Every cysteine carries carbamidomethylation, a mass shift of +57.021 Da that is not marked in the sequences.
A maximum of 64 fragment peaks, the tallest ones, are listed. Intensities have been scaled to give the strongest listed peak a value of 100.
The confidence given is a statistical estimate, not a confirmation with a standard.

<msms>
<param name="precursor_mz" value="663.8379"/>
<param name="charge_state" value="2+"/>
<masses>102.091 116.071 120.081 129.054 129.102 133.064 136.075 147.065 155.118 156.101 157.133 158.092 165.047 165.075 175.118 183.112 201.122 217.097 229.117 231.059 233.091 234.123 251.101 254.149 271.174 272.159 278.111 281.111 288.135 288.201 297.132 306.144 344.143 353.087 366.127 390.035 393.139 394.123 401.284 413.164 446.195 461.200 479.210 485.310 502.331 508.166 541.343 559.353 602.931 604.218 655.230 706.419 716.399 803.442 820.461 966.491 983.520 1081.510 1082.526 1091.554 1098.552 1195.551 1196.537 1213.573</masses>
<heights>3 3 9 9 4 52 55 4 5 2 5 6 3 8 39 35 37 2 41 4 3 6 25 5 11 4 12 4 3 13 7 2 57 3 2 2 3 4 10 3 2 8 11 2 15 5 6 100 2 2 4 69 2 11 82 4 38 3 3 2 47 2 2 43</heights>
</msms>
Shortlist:
  IDDYNFGTLLR, 99%
Calculated mass: 1325.6616 Da | Share of listed intensity explained: 76% | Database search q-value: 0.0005 | Protein match: Protein PBDC1 homolog (DASC09_061870, A0AAV5QXL3) | Precursor neutral mass: 1325.661 Da | Residues the ladder does not order: none
Ion assignments: immonium F at 120.081, immonium Y at 136.075, y1-NH3 at 158.092, y1 at 175.118, a2 at 201.122, b2 at 229.117, int. DD at 231.059, int. GTL-H2O at 254.149, y2-NH3 at 271.174, int. GTL at 272.159, int. YN at 278.111, int. FGT-H2O at 288.135, y2 at 288.201, int. FGT at 306.144, b3 at 344.143, int. DYN at 393.139, int. DDY at 394.123, y3 at 401.284, y4-NH3 at 485.310, y4 at 502.331, int. DDYN at 508.166, y5-H2O at 541.343, y5 at 559.353, b5-NH3 at 604.218, y6 at 706.419, y7-NH3 at 803.442, y7 at 820.461, y8-NH3 at 966.491, y8 at 983.520, y9 at 1098.552, y10 at 1213.573

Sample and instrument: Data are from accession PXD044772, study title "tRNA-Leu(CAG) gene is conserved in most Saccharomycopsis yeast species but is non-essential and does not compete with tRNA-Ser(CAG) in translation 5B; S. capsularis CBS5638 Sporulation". The biological material was derived from Saccharomycopsis capsularis. Experimental condition: strain: CBS5638; material: cells; treatment: sporulation; time: 24 days; medium: YM agar. Digestion enzyme: trypsin. Instrument used: Q Exactive. Where isotope peaks gave a fragment's charge, it was converted to its singly charged m/z.